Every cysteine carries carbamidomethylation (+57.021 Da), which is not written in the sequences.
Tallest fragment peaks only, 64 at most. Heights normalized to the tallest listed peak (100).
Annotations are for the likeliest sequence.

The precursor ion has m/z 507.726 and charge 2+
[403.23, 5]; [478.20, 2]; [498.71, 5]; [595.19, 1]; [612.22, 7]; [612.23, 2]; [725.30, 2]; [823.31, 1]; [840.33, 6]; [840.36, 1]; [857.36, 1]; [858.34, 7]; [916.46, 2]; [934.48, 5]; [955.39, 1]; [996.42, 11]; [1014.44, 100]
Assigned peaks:
403.23,y3
498.71,p-H2O++
595.19,b4-NH3
612.22,b4
725.30,b5
823.31,b6-NH3
840.33,b6
858.34,y6
1014.44,p
ID: RPY[Phospho]DLDR
Reliability: very strong
Elemental formula: C40H64N13O16P
Bond coverage: 4 of 6
Neutral mass: 1013.437 Da
Order not fixed by the main ion series: P2-D4

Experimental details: Sample source (organism): Homo sapiens. Recorded for this sample: strain: HEK293T; material: cell lysate; extract: TiO2 phosphopeptide enrichment. Digestion protease: trypsin.